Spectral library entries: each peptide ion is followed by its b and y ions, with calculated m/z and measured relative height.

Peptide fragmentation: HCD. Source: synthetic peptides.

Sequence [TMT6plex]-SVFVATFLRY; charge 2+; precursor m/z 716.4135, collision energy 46
```
  182.081=2 y1
  317.202=55 b1
  338.182=8 y2
  416.271=48 b2
  451.266=5 y3
  563.339=100 b3
  598.335=5 y4
  662.407=77 b4
  699.382=3 y5
  733.445=56 b5
  770.420=6 y6
  834.492=21 b6
  869.488=5 y7
  981.561=2 b7
  1016.556=7 y8
  1094.645=4 b8
  1115.625=7 y9
```

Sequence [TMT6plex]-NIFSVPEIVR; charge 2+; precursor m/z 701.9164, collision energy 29
```
  175.119=61 y1
  274.187=3 y2
  344.213=50 b1
  387.271=56 y3
  457.297=65 b2
  604.366=28 b3
  613.367=42 y5
  691.398=29 b4
  712.435=10 y6
  790.466=100 b5
  799.467=34 y7
  946.536=93 y8
  1016.561=62 b7
  1059.620=44 y9
  1129.646=24 b8
  1228.714=33 b9
```

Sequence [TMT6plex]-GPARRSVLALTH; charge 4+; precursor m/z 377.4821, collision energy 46
```
  156.077=100 y1
  256.499=11 b5^3
  257.124=11 y2
  285.510=10 b6^3
  287.192=41 b1
  306.195=4 b4^2
  318.533=3 b7^3
  384.244=7 b2
  427.762=5 b6^2
  455.282=26 b3
  477.296=14 b7^2
  533.838=9 b8^2
  569.356=7 b9^2
  611.383=9 b4
  1066.668=2 b8
```

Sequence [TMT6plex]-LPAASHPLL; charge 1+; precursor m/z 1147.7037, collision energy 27
```
  342.239=2 y3
  343.254=11 b1
  479.298=5 y4
  511.344=5 b3
  566.330=2 y5
  582.381=12 b4
  637.367=2 y6
  669.413=25 b5
  805.457=49 y8
  806.472=100 b6
  903.525=2 b7
  1016.609=14 b8
```

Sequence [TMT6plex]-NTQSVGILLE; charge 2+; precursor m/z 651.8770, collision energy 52
```
  148.060=15 y1
  261.145=7 y2
  344.213=32 b1
  445.261=32 b2
  573.319=68 b3
  660.351=100 b4
  759.420=33 b5
  816.441=63 b6
  929.525=3 b7
```

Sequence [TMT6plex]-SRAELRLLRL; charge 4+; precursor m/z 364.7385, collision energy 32
```
  132.102=8 y1
  237.155=25 b2^2
  272.674=10 b3^2
  288.203=34 y2
  314.861=38 b6^3
  317.202=20 b1
  335.740=88 y5^2
  337.195=100 b4^2
  390.250=10 b8^3
  392.282=79 y6^2
  393.737=28 b5^2
  401.287=60 y3
  456.803=18 y7^2
  492.322=23 y8^2
  514.371=37 y4
  584.872=7 b8^2
```

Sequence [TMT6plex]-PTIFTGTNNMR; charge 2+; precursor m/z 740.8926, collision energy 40
```
  175.119=100 y1
  306.159=13 y2
  428.271=39 b2
  534.245=7 y4
  541.355=40 b3
  635.293=7 y5
  688.423=32 b4
  692.314=13 y6
  789.471=13 b5
  793.362=9 y7
  846.492=16 b6
  940.431=23 y8
  1306.666=8 b10
```

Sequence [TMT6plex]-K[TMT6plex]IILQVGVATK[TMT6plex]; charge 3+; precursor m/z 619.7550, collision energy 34
```
  294.218=3 b1^2
  350.760=12 b2^2
  376.276=10 y1
  407.302=33 b3^2
  463.844=33 b4^2
  477.323=24 y2
  527.873=100 b5^2
  548.361=40 y3
  577.407=51 b6^2
  587.428=3 b1
  605.918=54 b7^2
  647.429=12 y4
  655.452=24 b8^2
  690.971=12 b9^2
  700.512=3 b2
  704.450=48 y5
  741.495=3 b10^2
  803.519=16 y6
  813.596=3 b3
  926.680=4 b4
  931.577=4 y7
  1044.661=4 y8
  1054.739=3 b5
```

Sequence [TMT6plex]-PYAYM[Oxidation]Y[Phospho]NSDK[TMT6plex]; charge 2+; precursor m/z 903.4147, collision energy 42
```
  327.223=4 b1
  376.276=100 y1
  490.286=59 b2
  491.303=22 y2
  561.323=68 b3
  578.335=13 y3
  692.378=12 y4
  724.387=28 b4
  871.422=11 b5
  935.407=6 y5
```

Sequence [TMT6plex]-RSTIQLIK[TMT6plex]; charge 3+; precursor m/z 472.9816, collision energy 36
```
  193.639=7 b1^2
  237.155=6 b2^2
  245.184=5 y2^2
  287.679=18 b3^2
  344.221=7 b4^2
  376.276=100 y1
  408.250=84 b5^2
  464.793=33 b6^2
  489.360=82 y2
  521.335=12 b7^2
  574.351=4 b3
  602.444=44 y3
  687.435=10 b4
  730.502=15 y4
  815.494=18 b5
  843.586=3 y5
  928.578=11 b6
  944.634=2 y6
  1031.666=1 y7
  1041.662=5 b7
```

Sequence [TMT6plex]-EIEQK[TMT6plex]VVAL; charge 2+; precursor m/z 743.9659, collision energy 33
```
  203.139=1 y2
  359.213=18 b1
  472.297=8 b2
  543.832=21 b5^2
  593.366=59 b6^2
  601.339=9 b3
  642.900=100 b7^2
  678.419=64 b8^2
  729.398=4 b4
  758.534=4 y5
  886.592=6 y6
  1015.635=5 y7
  1128.719=8 y8
```

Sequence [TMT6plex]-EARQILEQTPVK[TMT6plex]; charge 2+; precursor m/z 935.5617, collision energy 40
```
  359.213=24 b1
  376.276=100 y1
  430.250=14 b2
  475.344=5 y2
  535.314=10 b7^2
  572.397=80 y3
  586.351=22 b3
  599.343=7 b8^2
  649.867=6 b9^2
  673.445=23 y4
  698.393=10 b10^2
  714.410=10 b4
  756.459=30 y11^2
  801.503=12 y5
  827.494=7 b5
  930.546=10 y6
  940.578=7 b6
  1043.630=9 y7
  1069.620=32 b7
  1156.714=6 y8
  1197.679=12 b8
  1298.727=9 b9
  1494.848=8 b11
```

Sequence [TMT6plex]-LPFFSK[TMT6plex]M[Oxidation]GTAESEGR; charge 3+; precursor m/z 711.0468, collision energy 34
```
  175.119=10 y1
  232.140=42 y2
  343.254=100 b1
  361.183=2 y3
  440.307=1 b2
  448.215=15 y4
  577.258=2 y5
  587.375=4 b3
  589.871=9 b6^2
  648.295=5 y6
  663.388=2 b7^2
  699.348=3 y11^2
  734.444=3 b4
  742.423=3 b9^2
  749.342=2 y7
  772.882=2 y12^2
  777.941=3 b10^2
  806.364=7 y8
  821.476=1 b5
  842.463=6 b11^2
  846.417=1 y13^2
  885.979=2 b12^2
  894.943=29 y14^2
  950.500=7 b13^2
  979.011=1 b14^2
```

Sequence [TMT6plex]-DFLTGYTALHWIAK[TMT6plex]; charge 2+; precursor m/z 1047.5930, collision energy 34
```
  345.197=54 b1
  376.276=83 y1
  447.313=100 y2
  492.266=39 b2
  560.397=68 y3
  605.350=58 b3
  674.859=28 b10^2
  706.397=37 b4
  746.476=70 y4
  763.419=27 b5
  767.898=27 b11^2
  859.959=18 b13^2
  875.498=12 y13^2
  883.535=70 y5
  926.482=42 b6
  996.619=30 y6
  1027.530=30 b7
  1067.656=22 y7
  1098.567=38 b8
  1168.704=26 y8
  1211.651=75 b9
  1348.710=47 b10
  1388.789=22 y10
  1489.836=26 y11
  1534.789=11 b11
  1647.873=14 b12
```